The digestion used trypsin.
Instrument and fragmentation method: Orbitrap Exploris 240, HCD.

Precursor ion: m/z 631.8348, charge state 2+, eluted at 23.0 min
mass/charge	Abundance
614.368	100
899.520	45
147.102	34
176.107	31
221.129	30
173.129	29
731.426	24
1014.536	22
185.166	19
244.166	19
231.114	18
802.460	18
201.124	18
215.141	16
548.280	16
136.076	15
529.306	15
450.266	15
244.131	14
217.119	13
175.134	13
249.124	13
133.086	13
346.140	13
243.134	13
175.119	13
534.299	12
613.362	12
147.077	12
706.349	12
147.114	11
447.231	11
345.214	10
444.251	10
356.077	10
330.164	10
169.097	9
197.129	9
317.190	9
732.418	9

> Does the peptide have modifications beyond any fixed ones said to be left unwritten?
None.

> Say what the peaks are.
y1 +K at 147.114, y2 +P at 244.166, y3 +T at 345.214, y7 at 731.426, y8 +A at 802.460, y9 +P at 899.520, y9++ at 450.266, y10 +D at 1014.536, b2 +FT at 249.124, y6-NH3 at 613.362, b2-H2O at 231.114, b3-H2O at 346.140, a2 at 221.129

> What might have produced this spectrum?
FTDPATTLATPK
Probability correct: 99%

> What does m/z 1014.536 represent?
m/z 1014.536 = y10; the last 10 residues (DPATTLATPK), charge 1+.

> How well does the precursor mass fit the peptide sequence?
Computed m/z 631.8350, giving -0.3 ppm error.